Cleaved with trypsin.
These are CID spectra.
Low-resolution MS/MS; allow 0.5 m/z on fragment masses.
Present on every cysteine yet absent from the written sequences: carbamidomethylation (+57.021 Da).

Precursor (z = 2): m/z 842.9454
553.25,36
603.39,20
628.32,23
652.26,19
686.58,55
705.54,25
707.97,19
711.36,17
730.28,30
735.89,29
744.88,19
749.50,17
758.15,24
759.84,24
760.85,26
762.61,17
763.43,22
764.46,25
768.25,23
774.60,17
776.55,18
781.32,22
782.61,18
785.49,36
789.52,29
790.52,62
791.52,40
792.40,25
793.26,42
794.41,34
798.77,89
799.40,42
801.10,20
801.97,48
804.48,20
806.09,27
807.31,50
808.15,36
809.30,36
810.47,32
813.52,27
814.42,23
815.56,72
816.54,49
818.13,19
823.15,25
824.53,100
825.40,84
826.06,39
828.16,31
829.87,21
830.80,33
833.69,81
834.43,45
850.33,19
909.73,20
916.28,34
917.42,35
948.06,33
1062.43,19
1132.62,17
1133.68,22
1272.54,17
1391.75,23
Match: DVVVQNLHQVCVFK [very strong]
Mods: only the fixed ones
Precursor mass error: -0.2 ppm
Bonds covered: 8 of 13
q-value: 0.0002
Measured neutral mass: 1683.876 Da
Order taken from the database: Q5-L7, H8-Q9, C11-V12, F13-K14
Marked peaks:
833.69  prec-H2O²⁺
686.58  y11²⁺
553.25  y4
785.49  y13²⁺
917.42  y7
735.89  y12²⁺
768.25  b7
1391.75  b12
763.43  y6-NH3
652.26  y5
1132.62  b10
1272.54  y10